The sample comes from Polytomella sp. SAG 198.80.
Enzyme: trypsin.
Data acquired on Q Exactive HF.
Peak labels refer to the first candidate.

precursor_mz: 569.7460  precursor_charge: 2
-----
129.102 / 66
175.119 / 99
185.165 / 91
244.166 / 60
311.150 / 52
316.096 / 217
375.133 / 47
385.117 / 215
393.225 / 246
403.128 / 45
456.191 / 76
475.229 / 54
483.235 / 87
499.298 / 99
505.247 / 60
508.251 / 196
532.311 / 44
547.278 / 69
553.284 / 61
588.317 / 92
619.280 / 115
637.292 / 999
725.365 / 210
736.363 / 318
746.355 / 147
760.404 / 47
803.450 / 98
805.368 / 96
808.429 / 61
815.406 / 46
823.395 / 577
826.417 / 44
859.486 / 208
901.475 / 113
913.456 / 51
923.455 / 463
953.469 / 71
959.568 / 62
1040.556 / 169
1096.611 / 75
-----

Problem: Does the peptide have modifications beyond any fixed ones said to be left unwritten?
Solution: Yes. Modification(s): cyclisation to pyroglutamate on the N-terminus and oxidation on M3.

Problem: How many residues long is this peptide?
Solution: A total of 10 residues.

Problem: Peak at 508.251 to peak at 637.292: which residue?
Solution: The spacing of 129.041 matches glutamate (E), whose residue mass is 129.043.

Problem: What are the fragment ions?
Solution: 175.12 y1 +R, 393.23 y3 +AF, 508.25 y4 +D, 637.29 y5 +E, 736.36 y6 +V, 823.40 y7 +S, 316.10 b3 +(-17.03)-QGM(+15.99), 403.13 b4 +S, 619.28 y5-H2O, 385.12 b4-H2O, 375.13 a4

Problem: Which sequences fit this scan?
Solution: (-17.03)-QGM(+15.99)SVEDAFR
Conf.: 0.99